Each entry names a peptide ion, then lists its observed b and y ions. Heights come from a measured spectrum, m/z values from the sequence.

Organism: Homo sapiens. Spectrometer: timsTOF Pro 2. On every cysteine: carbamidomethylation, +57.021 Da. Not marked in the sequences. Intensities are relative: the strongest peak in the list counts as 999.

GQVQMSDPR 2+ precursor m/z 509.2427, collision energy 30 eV
272.1717 999 y(2)+
285.1557 64 b(3)+
387.1987 267 y(3)+
413.2143 401 b(4)+
474.2307 337 y(4)+
605.2712 401 y(5)+
733.3298 439 y(6)+
832.3982 248 y(7)+

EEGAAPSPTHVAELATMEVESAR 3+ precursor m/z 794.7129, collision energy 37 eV
246.1561 292 y(2)+
259.0925 349 b(2)+
316.1139 374 b(3)+
333.1881 317 y(3)+
387.1510 528 b(4)+
458.1881 999 b(5)+
461.7186 390 y(8)++
462.2307 512 y(4)+
497.2371 585 y(9)++
553.7792 430 y(10)++
555.2409 268 b(6)+
561.2991 666 y(5)+
574.2726 195 b(12)++
638.7938 227 b(13)++
690.3417 666 y(6)+
695.3359 179 b(14)++
703.3532 439 y(13)++
730.8544 325 b(15)++
771.8827 471 y(14)++
821.3822 398 y(7)+
822.4065 179 y(15)++
846.8985 869 b(17)++
870.9329 390 y(16)++
911.4198 366 b(18)++
922.4299 398 y(8)+
962.9753 763 y(18)++
993.4670 447 y(9)+
998.4938 447 y(19)++
1062.5232 747 y(21)++
1076.5007 89 b(11)+
1106.5510 252 y(10)+
1276.5804 187 b(13)+
1306.6307 187 y(12)+

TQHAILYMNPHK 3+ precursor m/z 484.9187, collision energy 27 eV
284.1717 491 y(2)+
313.6576 322 y(5)++
332.6925 268 b(6)++
367.1725 448 b(3)+
381.2245 999 y(3)+
395.1892 404 y(6)++
438.2096 475 b(4)+
451.7313 317 y(7)++
479.7444 164 b(8)++
495.2674 617 y(4)+
551.2936 611 b(5)+
612.3214 289 y(10)++
626.3079 464 y(5)+
664.3777 284 b(6)+
789.3712 513 y(6)+
827.4410 224 b(7)+
902.4553 191 y(7)+
1015.5394 360 y(8)+

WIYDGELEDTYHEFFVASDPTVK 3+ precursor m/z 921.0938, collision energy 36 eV
246.1812 670 y(2)+
300.1707 999 b(2)+
444.2816 400 y(4)+
463.2340 529 b(3)+
559.3086 458 y(5)+
578.2609 400 b(4)+
646.3406 259 y(6)+
717.3777 259 y(7)+
764.3250 129 b(6)+
816.4462 400 y(8)+
820.9014 858 y(14)++
826.3492 517 b(13)++
877.4091 235 b(7)+
878.4149 282 y(15)++
899.8834 694 b(14)++
942.9362 364 y(16)++
973.4176 564 b(15)++
999.4782 259 y(17)++
1022.9518 247 b(16)++
1092.5103 505 y(19)++
1150.0237 411 y(20)++
1231.5553 129 y(21)++

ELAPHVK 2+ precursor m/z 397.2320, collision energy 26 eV
243.1339 95 b(2)+
246.1812 125 y(2)+
314.1711 97 b(3)+
383.2401 409 y(3)+
480.2929 999 y(4)+
548.2827 66 b(5)+
551.3300 490 y(5)+
664.4141 210 y(6)+

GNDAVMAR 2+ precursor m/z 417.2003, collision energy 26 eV
287.0986 424 b(3)+
358.1357 46 b(4)+
377.1966 466 y(3)+
476.2650 999 y(4)+
547.3021 676 y(5)+
662.3290 369 y(6)+

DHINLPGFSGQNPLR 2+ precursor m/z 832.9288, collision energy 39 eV
253.0931 241 b(2)+
288.2030 88 y(2)+
366.1772 341 b(3)+
385.2558 76 y(3)+
480.2201 338 b(4)+
499.2987 19 y(4)+
593.3042 999 b(5)+
627.3573 20 y(5)+
684.3787 49 y(6)+
690.3569 54 b(6)+
747.3784 54 b(7)+
771.4108 238 y(7)+
894.4468 19 b(8)+
918.4792 46 y(8)+
975.5007 39 y(9)+
1038.5004 37 b(10)+
1072.5535 211 y(10)+
1185.6375 19 y(11)+
1299.6804 81 y(12)+
1412.7645 19 y(13)+

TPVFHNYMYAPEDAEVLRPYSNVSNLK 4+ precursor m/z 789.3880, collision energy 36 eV
298.1761 468 b(3)+
430.2085 379 b(7)++
445.2445 139 b(4)+
495.7287 632 b(8)++
577.2604 291 b(9)++
582.3035 278 b(5)+
612.7789 734 b(10)++
661.3054 506 b(11)++
674.3832 266 y(6)+
695.3961 708 y(12)++
696.3464 506 b(6)+
759.9174 367 y(13)++
761.4152 506 y(7)+
795.4359 139 y(14)++
852.9494 557 y(15)++
859.4097 303 b(7)+
917.4707 999 y(16)++
965.9971 734 y(17)++
990.4502 126 b(8)+
1001.5156 354 y(18)++
1021.5313 291 y(9)+
1083.0472 455 y(19)++
1153.5135 468 b(9)+
1224.5507 303 b(10)+